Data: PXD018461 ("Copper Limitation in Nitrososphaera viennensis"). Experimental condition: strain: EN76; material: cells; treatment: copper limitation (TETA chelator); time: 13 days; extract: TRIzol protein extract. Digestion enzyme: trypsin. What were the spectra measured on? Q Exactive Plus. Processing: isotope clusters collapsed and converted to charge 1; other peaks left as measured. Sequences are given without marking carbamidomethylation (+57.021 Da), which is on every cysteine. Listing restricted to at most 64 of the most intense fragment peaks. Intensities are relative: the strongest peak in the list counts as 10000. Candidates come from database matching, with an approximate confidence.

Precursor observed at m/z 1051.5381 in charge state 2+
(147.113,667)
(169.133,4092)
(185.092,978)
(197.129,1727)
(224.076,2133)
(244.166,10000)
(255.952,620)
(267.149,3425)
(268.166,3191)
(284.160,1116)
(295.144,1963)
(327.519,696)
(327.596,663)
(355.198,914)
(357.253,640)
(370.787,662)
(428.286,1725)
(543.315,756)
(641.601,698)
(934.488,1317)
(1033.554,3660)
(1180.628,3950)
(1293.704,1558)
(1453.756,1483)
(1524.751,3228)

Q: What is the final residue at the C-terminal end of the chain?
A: Lysine [K].

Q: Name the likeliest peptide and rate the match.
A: FFSPVACLFVYDIDALPK, high, 99%

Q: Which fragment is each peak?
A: 147.113 y1, 169.133 int. PV-CO, 185.092 int. SP, 197.129 int. PV, 244.166 y2, 267.149 a2, 268.166 int. PVA, 284.160 int. SPV, 295.144 b2, 355.198 int. SPVA, 357.253 y3, 428.286 y4, 543.315 y5, 934.488 y8, 1033.554 y9, 1180.628 y10, 1293.704 y11, 1453.756 y12

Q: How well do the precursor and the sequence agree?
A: Calc. m/z 1051.5370, error +1.1 ppm.

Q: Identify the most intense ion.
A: The peak at m/z 244.166 is the ion y2, which here means the last 2 residues (PK), charge 1+.